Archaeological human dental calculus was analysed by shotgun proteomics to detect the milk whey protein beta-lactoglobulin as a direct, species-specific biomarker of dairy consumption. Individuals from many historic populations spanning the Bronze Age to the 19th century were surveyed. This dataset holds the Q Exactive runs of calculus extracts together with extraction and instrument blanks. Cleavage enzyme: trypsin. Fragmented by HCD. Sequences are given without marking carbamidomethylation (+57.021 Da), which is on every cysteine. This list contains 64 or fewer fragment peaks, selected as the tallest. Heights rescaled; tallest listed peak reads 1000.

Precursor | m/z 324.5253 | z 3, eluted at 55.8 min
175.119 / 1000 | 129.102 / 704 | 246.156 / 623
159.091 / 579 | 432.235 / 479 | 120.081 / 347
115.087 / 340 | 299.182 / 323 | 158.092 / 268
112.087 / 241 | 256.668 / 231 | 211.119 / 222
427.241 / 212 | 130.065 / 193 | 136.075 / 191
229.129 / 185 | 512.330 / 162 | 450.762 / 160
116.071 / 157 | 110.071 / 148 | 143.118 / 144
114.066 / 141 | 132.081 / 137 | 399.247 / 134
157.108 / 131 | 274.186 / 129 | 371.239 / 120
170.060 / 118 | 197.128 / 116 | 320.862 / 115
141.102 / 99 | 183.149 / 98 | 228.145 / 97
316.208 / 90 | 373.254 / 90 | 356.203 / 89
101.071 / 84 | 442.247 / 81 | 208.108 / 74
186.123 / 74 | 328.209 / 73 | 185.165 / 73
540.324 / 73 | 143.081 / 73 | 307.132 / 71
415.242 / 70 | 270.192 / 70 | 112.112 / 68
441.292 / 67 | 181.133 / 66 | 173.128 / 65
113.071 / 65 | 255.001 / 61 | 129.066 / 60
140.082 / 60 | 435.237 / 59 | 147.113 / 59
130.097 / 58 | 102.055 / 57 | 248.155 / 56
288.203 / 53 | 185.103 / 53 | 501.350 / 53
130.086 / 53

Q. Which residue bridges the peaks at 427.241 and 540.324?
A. Peak-to-peak difference 113.083; matches leucine or isoleucine (L/I), residue mass 113.084.

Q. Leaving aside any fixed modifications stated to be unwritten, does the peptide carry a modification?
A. None to report.

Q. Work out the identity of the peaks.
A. {"y1 +R": 175.119, "y2 +A": 246.156, "y3 +W": 432.235, "y6²⁺ +RQI": 415.242, "y7²⁺ +A": 450.762, "b2 +AA": 143.081, "b3 +R": 299.182, "b4 +Q": 427.241, "b5 +I": 540.324, "y1-H2O": 157.108, "y1-NH3": 158.092, "y2-H2O": 228.145, "y2-NH3": 229.129, "y3-NH3²⁺": 208.108, "y7-NH3²⁺": 442.247, "a2": 115.087, "a4": 399.247, "a5": 512.330, "int ARQ": 356.203, "Imm-Q": 101.071, "Imm-R-NH3": 112.087, "Imm-W": 159.091}

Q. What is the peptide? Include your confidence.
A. AARQIWAR - high